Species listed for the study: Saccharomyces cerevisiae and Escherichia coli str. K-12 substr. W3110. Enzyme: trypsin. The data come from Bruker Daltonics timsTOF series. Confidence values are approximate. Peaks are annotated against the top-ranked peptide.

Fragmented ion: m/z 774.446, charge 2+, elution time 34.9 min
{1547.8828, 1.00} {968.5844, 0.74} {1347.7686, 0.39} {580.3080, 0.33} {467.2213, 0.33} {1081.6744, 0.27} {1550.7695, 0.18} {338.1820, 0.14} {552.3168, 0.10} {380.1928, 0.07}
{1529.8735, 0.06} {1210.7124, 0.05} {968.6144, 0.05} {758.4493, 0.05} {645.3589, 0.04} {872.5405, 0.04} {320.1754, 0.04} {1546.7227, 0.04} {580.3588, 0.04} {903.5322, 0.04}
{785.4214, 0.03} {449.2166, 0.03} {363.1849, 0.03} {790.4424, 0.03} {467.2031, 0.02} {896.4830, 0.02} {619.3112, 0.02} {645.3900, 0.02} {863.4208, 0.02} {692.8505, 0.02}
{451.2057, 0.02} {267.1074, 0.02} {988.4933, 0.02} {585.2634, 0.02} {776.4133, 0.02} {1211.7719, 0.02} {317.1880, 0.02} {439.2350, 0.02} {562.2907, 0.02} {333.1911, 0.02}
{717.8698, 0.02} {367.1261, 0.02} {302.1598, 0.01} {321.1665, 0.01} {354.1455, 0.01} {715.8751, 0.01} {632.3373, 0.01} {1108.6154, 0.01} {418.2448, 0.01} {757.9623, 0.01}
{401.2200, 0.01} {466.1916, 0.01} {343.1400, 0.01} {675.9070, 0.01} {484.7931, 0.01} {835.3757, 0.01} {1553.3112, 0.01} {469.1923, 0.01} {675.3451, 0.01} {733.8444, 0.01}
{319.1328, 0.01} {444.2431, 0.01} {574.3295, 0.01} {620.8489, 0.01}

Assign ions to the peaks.
574.3295  y5
645.3589  y6 +A
758.4493  y7 +I
968.5844  y9 +PL
484.7931  y9^2
1081.6744  y10 +L
1210.7124  y11 +E
1347.7686  y12 +H
338.1820  b3 +SLH
467.2213  b4 +E
580.3080  b5 +L
790.4424  b7 +PL
903.5322  b8 +I
320.1754  b3-H2O
449.2166  b4-H2O
562.2907  b5-H2O
1547.8828  parent
267.1074  internal HE
380.1928  internal LHE

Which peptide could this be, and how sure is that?
SLHELPLIANTIAR (99%)

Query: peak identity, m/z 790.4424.
m/z: 790.4424 | Ion: b7 | Description: the first 7 residues (SLHELPL), charge 1+

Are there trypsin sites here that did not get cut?
The peptide contains none.

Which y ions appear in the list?
y5, y6, y7, y9, y10, y11 and y12.